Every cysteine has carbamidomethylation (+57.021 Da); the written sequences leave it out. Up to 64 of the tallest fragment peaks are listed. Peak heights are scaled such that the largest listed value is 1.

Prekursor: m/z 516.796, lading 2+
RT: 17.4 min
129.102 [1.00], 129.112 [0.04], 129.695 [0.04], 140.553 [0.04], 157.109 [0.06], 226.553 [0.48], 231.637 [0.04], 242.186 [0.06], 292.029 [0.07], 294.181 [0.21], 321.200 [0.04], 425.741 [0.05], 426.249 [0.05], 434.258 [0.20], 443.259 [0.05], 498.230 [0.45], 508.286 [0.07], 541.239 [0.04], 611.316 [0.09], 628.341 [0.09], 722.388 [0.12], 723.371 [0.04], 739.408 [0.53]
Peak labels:
  739.408 b6+
  498.230 b4+
  294.181 y2+
  434.258 b7++
  722.388 b6-NH3+
  611.316 b5+
  508.286 prec-NH3++
  242.186 IK internal
  425.741 b7-NH3++
  129.112 a1+
Matches:
1) RPEDIKKF, almost certain, 98%
Chemical formula: C47H77N13O13
Calculated mass: 1031.5764 Da
Intensity explained: 47%
Cleavages seen: 4 of 7
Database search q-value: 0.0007
From protein: Nucleotide-binding protein (CBS1_07560, A0ABX5QSW8)
Protein positions: 189-196
Protein's organism: Fervidobacterium changbaicum
Measured neutral mass: 1031.577 Da
Residues the ladder does not order: R1-D4

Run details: Material from Fervidobacterium changbaicum was analysed. The sample: strain: CBS-1; genome: CP026721. The protease here was trypsin. Tandem mass spectra were obtained on Orbitrap Exploris 480.